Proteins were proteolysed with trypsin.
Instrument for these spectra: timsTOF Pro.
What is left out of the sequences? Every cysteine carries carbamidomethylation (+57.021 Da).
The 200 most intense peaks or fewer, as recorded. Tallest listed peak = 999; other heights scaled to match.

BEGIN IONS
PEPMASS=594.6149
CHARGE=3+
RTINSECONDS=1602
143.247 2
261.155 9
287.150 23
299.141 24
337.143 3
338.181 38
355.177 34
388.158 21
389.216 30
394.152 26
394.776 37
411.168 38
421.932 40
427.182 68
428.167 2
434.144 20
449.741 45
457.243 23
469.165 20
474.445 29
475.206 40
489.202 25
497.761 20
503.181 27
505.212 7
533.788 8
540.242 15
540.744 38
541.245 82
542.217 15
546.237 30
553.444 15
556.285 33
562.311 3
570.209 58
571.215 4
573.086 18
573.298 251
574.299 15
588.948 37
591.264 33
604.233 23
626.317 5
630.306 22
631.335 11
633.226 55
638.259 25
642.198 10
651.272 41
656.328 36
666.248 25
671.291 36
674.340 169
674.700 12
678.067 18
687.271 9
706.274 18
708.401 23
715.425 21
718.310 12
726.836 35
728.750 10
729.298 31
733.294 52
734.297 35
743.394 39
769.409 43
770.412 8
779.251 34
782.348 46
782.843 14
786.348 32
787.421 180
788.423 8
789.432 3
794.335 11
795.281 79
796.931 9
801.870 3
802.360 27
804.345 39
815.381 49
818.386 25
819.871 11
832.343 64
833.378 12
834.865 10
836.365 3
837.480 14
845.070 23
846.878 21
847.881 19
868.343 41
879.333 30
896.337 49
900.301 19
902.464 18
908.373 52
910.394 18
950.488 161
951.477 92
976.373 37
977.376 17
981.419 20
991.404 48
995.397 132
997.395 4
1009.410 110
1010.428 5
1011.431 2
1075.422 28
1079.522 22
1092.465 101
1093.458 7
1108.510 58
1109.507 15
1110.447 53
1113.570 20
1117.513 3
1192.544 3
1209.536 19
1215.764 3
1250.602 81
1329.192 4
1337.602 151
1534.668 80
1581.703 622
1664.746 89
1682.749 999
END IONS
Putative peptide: VTEDSHYYLTPSQNK
Match probability: 99%
Alternative assignments: none
Molecular formula: C78H116N20O28 | Calculated mass: 1780.8268 Da | Error: -2.2 ppm | Matched intensity: 56% | Bonds covered: 11 of 14 | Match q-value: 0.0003 | Observed mass: 1780.823 Da | Order not fixed by the main ion series: D4-S5, P11-S12, N14-K15
Labelled peaks: 261.155 (y(2)+), 389.216 (y(3)+), 573.298 (y(5)+), 287.150 (y(5)++), 674.340 (y(6)+), 787.421 (y(7)+), 950.488 (y(8)+), 1113.570 (y(9)+), 1250.602 (y(10)+), 726.836 (y(12)++), 1581.703 (y(13)+), 1682.749 (y(14)+), 832.343 (b(7)+), 995.397 (b(8)+), 1108.510 (b(9)+), 1209.536 (b(10)+), 656.328 (y(6)-H2O+), 769.409 (y(7)-H2O+), 718.310 (y(12)-NH3++), 782.348 (y(13)-H2O++), 1664.746 (y(14)-H2O+), 833.378 (y(14)-NH3++), 427.182 (b(4)-H2O+), 651.272 (b(6)-H2O+), 489.202 (b(8)-H2O++), 804.345 (a(7)+), 588.948 (parent-NH3+++), 388.158 (internal SHY), 469.165 (internal EDSH), 503.181 (internal DSHY), 574.299 (y(5)+ isotope), 770.412 (y(7)-H2O+ isotope), 782.843 (y(13)-H2O++ isotope), 788.423 (y(7)+ isotope), 789.432 (y(7)+ 2nd isotope), 1109.507 (b(9)+ isotope)